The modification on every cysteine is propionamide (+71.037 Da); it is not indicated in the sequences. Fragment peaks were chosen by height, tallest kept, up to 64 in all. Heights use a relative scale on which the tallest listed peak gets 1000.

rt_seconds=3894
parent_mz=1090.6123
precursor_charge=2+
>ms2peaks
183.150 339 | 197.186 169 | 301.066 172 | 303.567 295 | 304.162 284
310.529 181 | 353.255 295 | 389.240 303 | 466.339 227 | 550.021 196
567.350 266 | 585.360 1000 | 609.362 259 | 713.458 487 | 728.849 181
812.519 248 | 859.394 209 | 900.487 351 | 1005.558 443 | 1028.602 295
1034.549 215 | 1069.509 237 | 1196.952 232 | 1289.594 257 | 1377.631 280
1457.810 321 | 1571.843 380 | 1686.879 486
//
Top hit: IGPILDNSTLQSEVKPVLEK [99%]
Precursor error: +0.0 ppm
Bond coverage: 10 of 19
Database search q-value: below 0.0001
Taxon: Bos taurus
Observed mass: 2179.210 Da
Order not fixed by the main ion series: I1-G2, P3-I4, S8-Q11, S12-E13, P16-V17, L18-K20
Fragment ions:
y3 389.240
y5-H2O 567.350
y5 585.360
b6 609.362
y6 713.458
y7 812.519
y16 2+ 900.487
y18 2+ 1005.558
y9 1028.602
y13 1457.810
y14 1571.843
y15 1686.879

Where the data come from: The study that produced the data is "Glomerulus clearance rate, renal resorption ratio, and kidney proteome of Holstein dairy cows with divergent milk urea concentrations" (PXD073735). Organism: Bos taurus. Conditions of this sample: strain: German Holstein; material: kidney cortex and medulla; medium: total mixed ration, 15% crude protein. Protease: trypsin. The peptides were measured on Q Exactive HF.